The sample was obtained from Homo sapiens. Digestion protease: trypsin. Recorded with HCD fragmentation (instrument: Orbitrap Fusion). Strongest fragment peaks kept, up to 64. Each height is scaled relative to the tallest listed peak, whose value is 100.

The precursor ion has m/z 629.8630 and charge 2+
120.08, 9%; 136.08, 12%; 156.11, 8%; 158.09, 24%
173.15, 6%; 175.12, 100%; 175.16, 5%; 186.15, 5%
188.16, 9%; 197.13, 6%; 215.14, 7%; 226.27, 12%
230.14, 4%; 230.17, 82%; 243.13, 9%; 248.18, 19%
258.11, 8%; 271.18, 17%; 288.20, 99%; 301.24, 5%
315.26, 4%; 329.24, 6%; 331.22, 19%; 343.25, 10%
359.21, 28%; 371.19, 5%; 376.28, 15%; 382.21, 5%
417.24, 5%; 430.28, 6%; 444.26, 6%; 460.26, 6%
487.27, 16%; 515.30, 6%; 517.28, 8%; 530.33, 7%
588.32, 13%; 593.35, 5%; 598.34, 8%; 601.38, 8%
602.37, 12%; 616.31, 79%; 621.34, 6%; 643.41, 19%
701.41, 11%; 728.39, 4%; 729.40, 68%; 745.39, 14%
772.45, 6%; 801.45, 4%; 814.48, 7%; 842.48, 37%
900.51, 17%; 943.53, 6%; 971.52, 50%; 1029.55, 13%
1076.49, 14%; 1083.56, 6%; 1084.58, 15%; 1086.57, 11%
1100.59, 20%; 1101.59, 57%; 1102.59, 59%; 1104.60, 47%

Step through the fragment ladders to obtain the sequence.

The neutral mass is 1257.711 Da for the 2+ precursor at m/z 629.8630.

For the y series, read from the C-terminus and start from water plus a proton (19.018):
y1 175.12: +156.10 = R
y2 288.20: +113.08 = L/I
y3 417.24: +129.04 = E
y4 530.33: +113.09 = L/I
y5 643.41: +113.08 = L/I
y6 772.45: +129.04 = E
y7 900.51: +128.06 = Q
Gap between the last y ion and the whole peptide (MH+): 358.21 = E with the terminal +229.16

b ions in order from the N-terminus, measured from a proton (1.007):
b1 359.21: +358.20 = E with the terminal +229.16
b2 487.27: +128.06 = Q
b3 616.31: +129.04 = E
b4 729.40: +113.09 = L/I
b5 842.48: +113.08 = L/I
b6 971.52: +129.04 = E
Subtract the last b ion from the whole peptide (MH+, less water): 269.19 = perhaps L/I + R (order unknown)

Match = (tmt)-EQEILELR, mass (calc.) = 1257.713 Da. The mass differences alone cannot distinguish L from I.

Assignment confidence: high
Ions assigned: 175.12 [y1], 288.20 [y2], 230.17 [cleaved tag], 616.31 [b3], 729.40 [b4], 971.52 [b6], 842.48 [b5], 359.21 [b1], 158.09 [y1-17], 643.41 [y5], 331.22 [a1], 900.51 [y7], 271.18 [y2-17], 487.27 [b2], 588.32 [a3], 243.13 [int(EI)], 258.11 [int(QE)], 814.48 [a5], 215.14 [int(EI-28)], 530.33 [y4], 943.53 [a6], 621.34 [precursor-17^2+], 772.45 [y6], 371.19 [int(QEI)], 417.24 [y3]